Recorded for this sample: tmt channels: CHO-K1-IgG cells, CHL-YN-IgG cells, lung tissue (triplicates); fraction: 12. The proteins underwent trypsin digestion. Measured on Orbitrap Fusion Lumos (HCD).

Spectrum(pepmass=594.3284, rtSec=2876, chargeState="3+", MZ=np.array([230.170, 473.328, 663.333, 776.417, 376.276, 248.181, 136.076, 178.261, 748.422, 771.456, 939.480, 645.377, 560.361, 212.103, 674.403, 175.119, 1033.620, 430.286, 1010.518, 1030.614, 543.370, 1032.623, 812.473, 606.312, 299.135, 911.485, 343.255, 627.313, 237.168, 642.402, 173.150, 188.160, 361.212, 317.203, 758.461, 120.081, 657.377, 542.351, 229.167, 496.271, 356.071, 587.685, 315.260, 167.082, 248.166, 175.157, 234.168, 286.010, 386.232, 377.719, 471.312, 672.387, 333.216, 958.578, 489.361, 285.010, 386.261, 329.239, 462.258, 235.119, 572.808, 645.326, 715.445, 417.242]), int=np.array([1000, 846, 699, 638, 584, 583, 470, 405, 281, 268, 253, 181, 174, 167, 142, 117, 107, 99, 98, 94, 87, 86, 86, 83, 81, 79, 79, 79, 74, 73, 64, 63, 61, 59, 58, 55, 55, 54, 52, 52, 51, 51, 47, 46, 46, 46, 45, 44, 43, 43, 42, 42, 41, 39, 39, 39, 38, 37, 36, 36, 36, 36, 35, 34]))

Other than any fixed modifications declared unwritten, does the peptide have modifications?
Yes. Modification entry: a TMT 6/10/11-plex tag on the N-terminus and a TMT 6/10/11-plex tag on K13.

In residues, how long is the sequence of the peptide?
Residue count: 13.

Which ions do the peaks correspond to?
  230.170 whole tag
  473.328 y2
  663.333 b5
  776.417 b6
  376.276 y1
  136.076 imm(Y)
  748.422 a6
  771.456 y5
  939.480 b7
  560.361 y3
  212.103 int(PN)
  674.403 y4
  1010.518 b8
  606.312 b4
  299.135 int(PNS)
  911.485 a7
  237.168 y2(2+)
  361.212 b1
  657.377 y4-17
  542.351 y3-18
  386.232 y5(2+)
  377.719 y5-17(2+)
  333.216 a1
  462.258 b2
  645.326 b5-18

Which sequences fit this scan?
* [TMT6plex]-MTGSGIYAPNSPK[TMT6plex] - 99%

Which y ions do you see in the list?
y1, y2, y3, y4 and y5.